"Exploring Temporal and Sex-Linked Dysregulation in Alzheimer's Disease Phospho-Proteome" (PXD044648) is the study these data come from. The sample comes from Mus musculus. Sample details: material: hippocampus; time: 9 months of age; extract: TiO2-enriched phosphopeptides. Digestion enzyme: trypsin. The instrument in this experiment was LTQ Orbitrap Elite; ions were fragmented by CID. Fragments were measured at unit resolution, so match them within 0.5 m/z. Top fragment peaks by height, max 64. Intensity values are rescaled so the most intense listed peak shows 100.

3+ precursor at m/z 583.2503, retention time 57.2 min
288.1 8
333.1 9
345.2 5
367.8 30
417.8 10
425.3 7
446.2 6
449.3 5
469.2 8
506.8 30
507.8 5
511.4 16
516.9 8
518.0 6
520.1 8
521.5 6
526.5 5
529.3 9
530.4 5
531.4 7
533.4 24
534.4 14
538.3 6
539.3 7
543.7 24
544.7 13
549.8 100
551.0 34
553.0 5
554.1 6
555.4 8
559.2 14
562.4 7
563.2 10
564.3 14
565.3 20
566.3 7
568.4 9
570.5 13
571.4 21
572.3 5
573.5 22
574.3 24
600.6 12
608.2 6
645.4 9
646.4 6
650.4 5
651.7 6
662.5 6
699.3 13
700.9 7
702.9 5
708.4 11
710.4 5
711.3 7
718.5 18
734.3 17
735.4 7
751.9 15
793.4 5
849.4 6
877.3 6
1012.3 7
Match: RGSSDAAT(ph)EMESLSAR [0.90]
Modifications: phosphorylation on T8
Intensity explained: 19%
Bonds covered: 7 of 15
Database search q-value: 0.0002
Organism: Mus musculus
Measured neutral mass: 1746.729 Da
Ion assignments: 333.1 y3; 446.2 y4; 533.4 y5; 559.2 b11-H3PO4(2+); 574.3 b6; 608.2 b11(2+); 645.4 b7 or y6-NH3; 662.5 y6; 699.3 b13-H2O(2+); 702.9 b14-H3PO4(2+); 708.4 b13(2+); 751.9 b14(2+); 793.4 y7